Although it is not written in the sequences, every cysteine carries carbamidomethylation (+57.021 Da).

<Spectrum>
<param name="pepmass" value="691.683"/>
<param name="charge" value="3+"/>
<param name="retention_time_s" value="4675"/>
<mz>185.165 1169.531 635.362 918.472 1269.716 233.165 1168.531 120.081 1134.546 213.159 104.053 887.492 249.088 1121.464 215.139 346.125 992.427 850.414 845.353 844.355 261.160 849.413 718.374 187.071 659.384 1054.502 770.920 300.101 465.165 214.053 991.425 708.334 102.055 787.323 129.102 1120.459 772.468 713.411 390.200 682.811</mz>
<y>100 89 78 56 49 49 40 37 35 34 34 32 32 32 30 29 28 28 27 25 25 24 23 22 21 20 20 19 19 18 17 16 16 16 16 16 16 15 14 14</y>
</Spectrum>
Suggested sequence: EGMSQDGVPATIDLTTGRPK [probable]
PTMs: none; Calculated mass: 2072.0208 Da; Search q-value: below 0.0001; Observed mass: 2072.027 Da
Matched peaks: 102.055 (a1), 104.053 (Imm-M), 129.102 (y1-H2O), 187.071 (b2), 300.101 (b3-H2O), 635.362 (y12²⁺), 659.384 (y6), 713.411 (y14²⁺), 770.920 (y15²⁺), 772.468 (y7), 887.492 (y8), 1168.531 (b12-H2O), 1269.716 (y12)
Another precursor seems to contribute: FIEFGGPDGGDGGR [z=2] - 261.160 (b2), 390.200 (b3), 844.355 (y10), 991.425 (y11), 1120.459 (y12)

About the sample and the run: The sample was digested using trypsin. Acquisition: HCD on Orbitrap Exploris 480.